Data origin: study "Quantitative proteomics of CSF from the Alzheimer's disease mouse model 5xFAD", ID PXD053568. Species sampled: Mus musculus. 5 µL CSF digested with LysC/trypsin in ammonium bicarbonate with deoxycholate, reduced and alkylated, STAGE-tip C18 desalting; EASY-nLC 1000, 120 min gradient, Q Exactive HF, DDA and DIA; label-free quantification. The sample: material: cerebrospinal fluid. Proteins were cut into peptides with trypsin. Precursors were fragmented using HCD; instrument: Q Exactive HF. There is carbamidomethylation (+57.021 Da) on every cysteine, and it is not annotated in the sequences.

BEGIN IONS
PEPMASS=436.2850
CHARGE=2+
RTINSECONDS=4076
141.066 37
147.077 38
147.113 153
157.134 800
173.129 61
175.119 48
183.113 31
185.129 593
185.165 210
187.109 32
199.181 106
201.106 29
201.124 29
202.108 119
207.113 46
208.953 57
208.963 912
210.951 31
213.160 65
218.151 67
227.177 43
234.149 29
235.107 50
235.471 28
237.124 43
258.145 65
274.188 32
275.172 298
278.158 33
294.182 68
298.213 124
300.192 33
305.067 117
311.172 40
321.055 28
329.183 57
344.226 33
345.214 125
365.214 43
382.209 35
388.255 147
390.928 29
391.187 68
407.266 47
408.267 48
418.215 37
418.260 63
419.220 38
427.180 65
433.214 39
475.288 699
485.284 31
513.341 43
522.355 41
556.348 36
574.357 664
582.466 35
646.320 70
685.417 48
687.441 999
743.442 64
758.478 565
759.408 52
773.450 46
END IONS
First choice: LALVSLGAK (uncertain) or LAIVSLGAK (uncertain)
The sequence fits with Ile and with Leu.
Marked peaks for the leading candidate:
ion	m/z
y1+	147.113
y2+	218.151
y3+	275.172
y4+	388.255
y5+	475.288
y6+	574.357
y7+	687.441
y7++	344.226
y8+	758.478
b2+	185.129
b3+	298.213
y2-NH3+	201.124
y3-NH3+	258.145
y6-H2O+	556.348
a2+	157.134
internal LV-CO	185.165
internal VS	187.109
internal LV	213.160
internal LVS	300.192
internal SLGA	329.183